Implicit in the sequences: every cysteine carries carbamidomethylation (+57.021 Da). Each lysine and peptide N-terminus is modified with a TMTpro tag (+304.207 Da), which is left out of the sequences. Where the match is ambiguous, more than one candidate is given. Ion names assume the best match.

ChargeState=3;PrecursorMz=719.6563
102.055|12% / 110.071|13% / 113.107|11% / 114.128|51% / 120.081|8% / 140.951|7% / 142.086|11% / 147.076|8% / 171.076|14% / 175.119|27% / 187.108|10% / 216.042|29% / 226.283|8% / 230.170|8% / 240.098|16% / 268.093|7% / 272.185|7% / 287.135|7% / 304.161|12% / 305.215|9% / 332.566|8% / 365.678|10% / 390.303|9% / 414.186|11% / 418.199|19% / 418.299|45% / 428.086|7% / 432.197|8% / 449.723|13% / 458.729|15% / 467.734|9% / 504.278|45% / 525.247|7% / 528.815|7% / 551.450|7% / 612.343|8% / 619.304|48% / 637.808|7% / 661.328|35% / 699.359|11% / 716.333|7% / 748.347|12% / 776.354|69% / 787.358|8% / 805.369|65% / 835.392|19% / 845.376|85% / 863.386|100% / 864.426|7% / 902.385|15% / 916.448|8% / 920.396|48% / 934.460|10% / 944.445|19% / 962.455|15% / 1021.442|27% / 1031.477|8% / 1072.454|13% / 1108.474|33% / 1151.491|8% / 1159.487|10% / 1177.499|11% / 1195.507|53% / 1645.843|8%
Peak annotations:
mz,ion
102.055,E immonium
175.119,y1
187.108,int(SV)
216.042,Y(ph) immonium
287.135,y2-NH3
304.161,y2
305.215,intact tag
390.303,a1
418.299,b1
504.278,y4
619.304,y5
661.328,b2
748.347,y6
776.354,b3
787.358,y7-H2O
805.369,y7
835.392,a4
845.376,b4-H2O
863.386,b4
902.385,y8-H2O
920.396,y8
934.460,a5
944.445,b5-H2O
962.455,b5
1021.442,y9
1031.477,b6-H2O
1108.474,y10
1177.499,y11-H2O
1195.507,y11
Ranking: {"LY[Phospho]DSVSSTDGEDSLER": 0.99}
Formula: C80[13C]7H139N20[15N]2O39P; Mass error: -0.6 ppm; Bonds covered: 14 of 15; Protein match: Neurabin-1 (PPP1R9A, Q9ULJ8); Location: 903-918; Observed mass: 2155.947 Da; Residues the ladder does not order: S13-L14

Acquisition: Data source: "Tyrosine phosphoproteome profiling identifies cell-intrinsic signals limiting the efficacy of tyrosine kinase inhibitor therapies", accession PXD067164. The biological source of the sample is Homo sapiens. Urea lysis, reduction/alkylation, trypsin digestion, C18 desalting, TMTpro labelling and pooling, anti-phosphotyrosine (4G10, PT-66) immunoprecipitation plus Fe-NTA enrichment; 140-min C18 nanoLC gradient, DDA on Orbitrap Exploris 480. Experimental condition: material: cultured cancer cells; medium: RPMI-1640 with 10% FBS; extract: phosphotyrosine peptide immunoprecipitation then Fe-NTA enrichment. The protease here was trypsin. Which instrument and fragmentation? Orbitrap Exploris 480 and HCD.